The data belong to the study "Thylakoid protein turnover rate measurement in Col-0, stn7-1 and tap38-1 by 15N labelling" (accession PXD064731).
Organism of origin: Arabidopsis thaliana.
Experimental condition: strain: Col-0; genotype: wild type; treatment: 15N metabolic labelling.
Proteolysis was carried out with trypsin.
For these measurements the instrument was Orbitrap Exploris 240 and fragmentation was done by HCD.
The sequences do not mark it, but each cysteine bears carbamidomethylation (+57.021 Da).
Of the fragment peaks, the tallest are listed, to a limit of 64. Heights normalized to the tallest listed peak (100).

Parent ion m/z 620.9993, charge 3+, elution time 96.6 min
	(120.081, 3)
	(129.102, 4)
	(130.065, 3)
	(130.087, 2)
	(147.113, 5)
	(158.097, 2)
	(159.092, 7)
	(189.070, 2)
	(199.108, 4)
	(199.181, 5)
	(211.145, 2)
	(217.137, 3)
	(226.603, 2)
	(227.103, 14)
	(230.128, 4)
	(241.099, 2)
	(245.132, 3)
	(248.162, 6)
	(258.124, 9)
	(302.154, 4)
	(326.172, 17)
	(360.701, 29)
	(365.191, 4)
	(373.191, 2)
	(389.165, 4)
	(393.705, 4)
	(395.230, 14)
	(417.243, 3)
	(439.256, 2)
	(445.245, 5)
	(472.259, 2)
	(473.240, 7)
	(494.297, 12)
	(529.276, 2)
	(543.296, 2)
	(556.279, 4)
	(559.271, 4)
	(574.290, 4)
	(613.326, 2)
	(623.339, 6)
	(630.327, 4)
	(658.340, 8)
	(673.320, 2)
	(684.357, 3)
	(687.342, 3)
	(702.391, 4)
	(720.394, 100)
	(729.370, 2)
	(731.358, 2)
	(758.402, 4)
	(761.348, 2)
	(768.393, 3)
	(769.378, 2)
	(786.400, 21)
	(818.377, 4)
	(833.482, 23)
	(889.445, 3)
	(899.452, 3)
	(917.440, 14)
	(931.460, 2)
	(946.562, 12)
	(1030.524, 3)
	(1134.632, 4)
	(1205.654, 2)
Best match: no confident match
Observed mass: 1859.976 Da